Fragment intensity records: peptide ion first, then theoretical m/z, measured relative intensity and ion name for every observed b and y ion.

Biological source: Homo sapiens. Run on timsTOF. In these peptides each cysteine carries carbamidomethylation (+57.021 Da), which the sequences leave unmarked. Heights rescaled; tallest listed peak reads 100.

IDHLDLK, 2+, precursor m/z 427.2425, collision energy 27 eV
229.12 (34%) b2
260.20 (20%) y2
366.18 (65%) b3
375.22 (52%) y3
479.26 (34%) b4
594.29 (20%) b5
707.37 (22%) b6
740.39 (100%) y6

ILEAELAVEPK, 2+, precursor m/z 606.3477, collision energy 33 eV
227.18 (68%) b2
244.17 (39%) y2
356.22 (82%) b3
373.21 (40%) y3
427.26 (50%) b4
472.28 (81%) y4
543.31 (63%) y5
556.30 (79%) b5
656.40 (72%) y6
669.38 (40%) b6
740.42 (59%) b7
785.44 (44%) y7
839.49 (47%) b8
856.48 (100%) y8
968.53 (62%) b9
985.52 (49%) y9
1065.58 (49%) b10
1098.60 (23%) y10

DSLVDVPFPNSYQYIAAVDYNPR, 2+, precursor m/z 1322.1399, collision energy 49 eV
316.15 (100%) b3
415.22 (47%) b4
530.25 (33%) b5
629.31 (84%) b6
664.30 (54%) y5
726.37 (59%) b7
834.41 (43%) y7
873.44 (59%) b8
905.45 (73%) y8
1018.53 (93%) y9
1084.53 (41%) b10

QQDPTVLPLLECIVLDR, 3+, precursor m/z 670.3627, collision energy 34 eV
290.15 (29%) y2
388.21 (85%) y6 2+
469.20 (49%) b4
502.30 (35%) y4
570.25 (52%) b5
614.34 (99%) y10 2+
615.38 (89%) y5
669.32 (91%) b6
670.88 (100%) y11 2+
775.41 (37%) y6
782.40 (68%) b7
904.46 (22%) y7
992.54 (44%) b9
1017.54 (66%) y8
1130.62 (44%) y9
1227.68 (42%) y10

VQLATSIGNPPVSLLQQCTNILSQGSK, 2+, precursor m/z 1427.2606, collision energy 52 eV
506.26 (60%) y5
513.30 (26%) b5
600.34 (54%) b6
619.34 (55%) y6
713.42 (68%) b7
732.43 (55%) y7
770.44 (29%) b8
846.47 (100%) y8
884.48 (55%) b9
947.52 (81%) y9
1177.66 (55%) b12

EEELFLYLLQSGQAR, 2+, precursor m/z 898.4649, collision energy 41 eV
259.09 (64%) b2
374.21 (49%) y3
388.14 (94%) b3
431.24 (52%) y4
501.22 (100%) b4
518.27 (33%) y5
646.33 (82%) y6
648.29 (60%) b5
759.41 (66%) y7
761.37 (36%) b6
872.49 (43%) y8
924.43 (49%) b7
1035.56 (42%) y9
1037.52 (41%) b8
1148.64 (49%) y10
1150.60 (62%) b9
1295.71 (77%) y11

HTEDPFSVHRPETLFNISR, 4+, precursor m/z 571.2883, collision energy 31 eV
368.16 (36%) b3
375.22 (33%) y6 2+
375.24 (82%) y3
483.18 (100%) b4
489.28 (67%) y4
490.26 (29%) y8 2+
538.79 (43%) y9 2+
580.24 (68%) b5
616.84 (59%) y10 2+
636.35 (40%) y5
685.37 (48%) y11 2+
727.30 (33%) b6
734.90 (60%) y12 2+
749.43 (37%) y6
767.36 (30%) b13 2+
778.42 (48%) y13 2+
814.34 (23%) b7
823.90 (30%) b14 2+
850.48 (15%) y7
851.95 (37%) y14 2+
897.43 (19%) b15 2+
900.48 (38%) y15 2+
913.41 (17%) b8
954.46 (32%) b16 2+
957.99 (29%) y16 2+

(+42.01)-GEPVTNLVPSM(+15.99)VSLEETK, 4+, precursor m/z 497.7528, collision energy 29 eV
520.25 (40%) y9 2+
568.78 (100%) y10 2+
618.31 (22%) y11 2+
619.33 (7%) y5
753.38 (11%) b7
782.40 (5%) y14 2+
852.45 (12%) b8
880.46 (17%) y16 2+
1039.50 (8%) y9
1369.67 (7%) b13